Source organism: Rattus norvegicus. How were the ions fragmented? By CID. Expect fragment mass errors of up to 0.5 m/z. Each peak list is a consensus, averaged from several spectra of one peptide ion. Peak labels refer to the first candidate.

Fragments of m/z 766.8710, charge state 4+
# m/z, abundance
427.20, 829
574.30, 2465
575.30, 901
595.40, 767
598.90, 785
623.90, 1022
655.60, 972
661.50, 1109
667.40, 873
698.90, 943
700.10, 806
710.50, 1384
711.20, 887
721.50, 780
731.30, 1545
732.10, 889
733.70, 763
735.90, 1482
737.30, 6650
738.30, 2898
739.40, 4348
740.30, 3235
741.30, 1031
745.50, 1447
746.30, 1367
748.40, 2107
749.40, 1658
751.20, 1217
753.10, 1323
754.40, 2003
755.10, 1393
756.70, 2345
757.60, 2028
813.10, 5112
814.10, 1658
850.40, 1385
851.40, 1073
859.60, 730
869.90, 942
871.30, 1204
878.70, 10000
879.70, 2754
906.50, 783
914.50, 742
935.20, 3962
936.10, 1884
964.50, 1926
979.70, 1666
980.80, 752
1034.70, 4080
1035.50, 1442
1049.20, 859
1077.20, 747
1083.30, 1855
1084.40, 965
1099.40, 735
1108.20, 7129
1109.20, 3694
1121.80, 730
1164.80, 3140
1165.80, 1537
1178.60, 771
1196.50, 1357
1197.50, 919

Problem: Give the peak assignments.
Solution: 427.20 = y3 +HDR | 574.30 = y4 +F | 737.30 = y5 +Y | 850.40 = y6 +I | 698.90 = y10++ | 813.10 = y12++ +ID | 878.70 = y13++ +M | 935.20 = y14++ +L | 623.90 = y14+++ | 661.50 = y15+++ +L | 1049.20 = y16++ +D | 710.50 = b6 | 1083.30 = b10 | 1196.50 = b11 +L | 598.90 = b11++ | 1034.70 = b18++ | 1108.20 = b19++ +F | 739.40 = b19+++ | 1164.80 = b20++ +I | 655.60 = b12++ or y15-H2O+++ | 575.30 = y4 iso1 | 738.30 = y5 iso1 | 1084.40 = b10 iso1 | 1197.50 = b11 iso1

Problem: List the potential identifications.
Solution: KGDVYFNSGDLLMIDRENFIYFHDR
Probability correct: 99%